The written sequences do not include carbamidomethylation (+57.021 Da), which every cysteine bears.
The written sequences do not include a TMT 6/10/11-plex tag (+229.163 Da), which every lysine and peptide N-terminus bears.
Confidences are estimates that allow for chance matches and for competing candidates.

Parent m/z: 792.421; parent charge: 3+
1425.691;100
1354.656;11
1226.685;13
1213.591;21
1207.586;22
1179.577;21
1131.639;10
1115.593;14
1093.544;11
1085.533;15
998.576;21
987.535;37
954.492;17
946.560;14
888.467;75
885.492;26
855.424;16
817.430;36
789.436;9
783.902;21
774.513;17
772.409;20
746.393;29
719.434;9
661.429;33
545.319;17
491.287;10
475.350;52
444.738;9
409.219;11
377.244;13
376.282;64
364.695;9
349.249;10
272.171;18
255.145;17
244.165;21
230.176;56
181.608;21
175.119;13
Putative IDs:
1. VTDGSGAAVQEGQGDLWVK (confidence 90%)
Mods: only the fixed ones
Share of listed intensity explained: 42%
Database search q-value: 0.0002
Peak labels:
376.282  y1
475.350  y2
545.319  b3
661.429  y3
746.393  b6
774.513  y4
789.436  a7
817.430  b7
888.467  b8
946.560  y6
987.535  b9
1115.593  b10
1131.639  y8

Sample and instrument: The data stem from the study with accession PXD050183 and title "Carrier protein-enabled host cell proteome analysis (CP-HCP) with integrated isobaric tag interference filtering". The sample was obtained from Escherichia coli. Recorded for this sample: strain: DH5-alpha; material: cell lysate digest; medium: LB broth. enzyme=trypsin. Which instrument and fragmentation? Orbitrap Fusion and HCD.